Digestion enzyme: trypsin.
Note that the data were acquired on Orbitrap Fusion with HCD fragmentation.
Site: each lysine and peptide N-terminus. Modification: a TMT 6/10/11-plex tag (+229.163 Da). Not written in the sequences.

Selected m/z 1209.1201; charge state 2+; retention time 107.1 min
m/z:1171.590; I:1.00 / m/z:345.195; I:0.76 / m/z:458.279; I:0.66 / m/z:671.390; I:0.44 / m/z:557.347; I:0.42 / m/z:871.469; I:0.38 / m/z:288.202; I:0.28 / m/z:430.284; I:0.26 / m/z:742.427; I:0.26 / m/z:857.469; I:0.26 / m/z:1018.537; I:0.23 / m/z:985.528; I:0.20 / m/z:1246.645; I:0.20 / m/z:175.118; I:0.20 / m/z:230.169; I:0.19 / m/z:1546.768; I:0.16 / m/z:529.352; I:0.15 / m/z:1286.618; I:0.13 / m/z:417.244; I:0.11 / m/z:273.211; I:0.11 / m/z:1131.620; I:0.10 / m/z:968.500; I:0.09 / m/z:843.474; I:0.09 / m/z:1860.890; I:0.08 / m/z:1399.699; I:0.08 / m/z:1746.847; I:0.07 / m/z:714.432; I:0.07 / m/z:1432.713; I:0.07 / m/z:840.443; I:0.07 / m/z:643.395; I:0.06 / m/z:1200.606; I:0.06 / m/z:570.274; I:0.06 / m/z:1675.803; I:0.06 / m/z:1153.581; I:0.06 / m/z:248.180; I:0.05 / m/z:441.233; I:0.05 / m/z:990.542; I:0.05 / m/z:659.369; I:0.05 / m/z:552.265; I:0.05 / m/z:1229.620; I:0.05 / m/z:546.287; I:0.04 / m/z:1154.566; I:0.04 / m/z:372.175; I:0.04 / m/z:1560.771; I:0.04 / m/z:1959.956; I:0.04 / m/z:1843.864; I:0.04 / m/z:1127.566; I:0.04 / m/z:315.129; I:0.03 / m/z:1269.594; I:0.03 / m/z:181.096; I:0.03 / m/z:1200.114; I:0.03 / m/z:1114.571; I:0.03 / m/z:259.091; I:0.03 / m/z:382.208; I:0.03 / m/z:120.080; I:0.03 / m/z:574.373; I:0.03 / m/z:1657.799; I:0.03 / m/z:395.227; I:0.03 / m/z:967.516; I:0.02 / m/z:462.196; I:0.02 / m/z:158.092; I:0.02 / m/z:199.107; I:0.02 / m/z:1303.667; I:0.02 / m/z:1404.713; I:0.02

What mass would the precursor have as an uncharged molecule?
Multiplying (m/z − 1.00728) by 2 gives a neutral mass of 2416.226 Da.

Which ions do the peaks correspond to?
y1 (175.118), y2 (288.202), y3 (417.244), y4 (546.287), y5 (659.369), y7 (857.469), y8 (985.528), y9 (1114.571), y10 (1171.590), y11 (1286.618), y12 (1399.699), y13 (1546.768), y14 (1675.803), y15 (1746.847), y16 (1860.890), y17 (1959.956), b1 (345.195), b2 (458.279), b3 (557.347), b4 (671.390), b5 (742.427), b6 (871.469), b7 (1018.537), b8 (1131.620), b9 (1246.645), b10 (1303.667), b11 (1432.713), b12 (1560.771), y1-NH3 (158.092), y7-NH3 (840.443), y8-H2O (967.516), y8-NH3 (968.500), y10-H2O (1153.581), y10-NH3 (1154.566), y11-NH3 (1269.594), y16-NH3 (1843.864), b9-NH3 (1229.620), a2 (430.284), a3 (529.352), a4 (643.395), a5 (714.432), a6 (843.474), a7 (990.542), a11 (1404.713), prec-H2O++ (1200.114), prec-NH3++ (1200.606), internal-PT-H2O (181.096), internal-PT (199.107), internal-EE (259.091), internal-NAE (315.129), internal-LEE (372.175), internal-PTLE (441.233), internal-NAEF (462.196), internal-PTLEE (570.274), F immonium (120.080), tag ion (230.169)

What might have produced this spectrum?
DLVNAEFLDGEQPTLEEIR 0.99